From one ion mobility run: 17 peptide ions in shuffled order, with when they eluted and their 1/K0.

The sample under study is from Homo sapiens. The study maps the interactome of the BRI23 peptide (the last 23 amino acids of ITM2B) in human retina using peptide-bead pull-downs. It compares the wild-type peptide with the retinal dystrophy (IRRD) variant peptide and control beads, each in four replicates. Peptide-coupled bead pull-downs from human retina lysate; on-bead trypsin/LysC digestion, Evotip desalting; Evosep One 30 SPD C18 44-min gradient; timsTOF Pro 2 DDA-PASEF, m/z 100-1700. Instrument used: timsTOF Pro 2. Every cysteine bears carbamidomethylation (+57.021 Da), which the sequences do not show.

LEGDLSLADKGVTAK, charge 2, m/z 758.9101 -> 1/K0 1.062, RT 19.7 min
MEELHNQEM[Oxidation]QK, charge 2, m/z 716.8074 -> 1/K0 0.976, RT 8.8 min
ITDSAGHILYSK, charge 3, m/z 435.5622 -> 1/K0 0.823, RT 14.7 min
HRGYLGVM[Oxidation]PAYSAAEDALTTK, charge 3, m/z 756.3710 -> 1/K0 0.942, RT 31.2 min
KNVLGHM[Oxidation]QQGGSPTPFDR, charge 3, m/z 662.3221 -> 1/K0 0.856, RT 16.9 min
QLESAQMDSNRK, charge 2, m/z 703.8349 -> 1/K0 1.006, RT 7.1 min
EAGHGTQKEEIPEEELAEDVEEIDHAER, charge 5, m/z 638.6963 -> 1/K0 0.929, RT 34.1 min
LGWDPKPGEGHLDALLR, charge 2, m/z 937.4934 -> 1/K0 1.185, RT 31.6 min
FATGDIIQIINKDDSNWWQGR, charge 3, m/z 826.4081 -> 1/K0 1.073, RT 42.0 min
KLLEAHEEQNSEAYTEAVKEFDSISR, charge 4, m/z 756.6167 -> 1/K0 1.012, RT 32.4 min
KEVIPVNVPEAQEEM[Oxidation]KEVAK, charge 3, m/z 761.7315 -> 1/K0 1.017, RT 30.0 min
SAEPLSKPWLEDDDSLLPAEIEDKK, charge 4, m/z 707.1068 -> 1/K0 0.994, RT 34.6 min
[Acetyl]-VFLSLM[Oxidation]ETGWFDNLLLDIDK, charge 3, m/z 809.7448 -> 1/K0 0.976, RT 41.4 min
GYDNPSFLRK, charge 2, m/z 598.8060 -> 1/K0 0.936, RT 16.4 min
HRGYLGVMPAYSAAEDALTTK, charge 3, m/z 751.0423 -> 1/K0 0.937, RT 31.2 min
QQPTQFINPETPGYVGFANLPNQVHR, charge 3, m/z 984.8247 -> 1/K0 1.194, RT 35.4 min
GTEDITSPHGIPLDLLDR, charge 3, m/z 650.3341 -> 1/K0 0.837, RT 35.8 min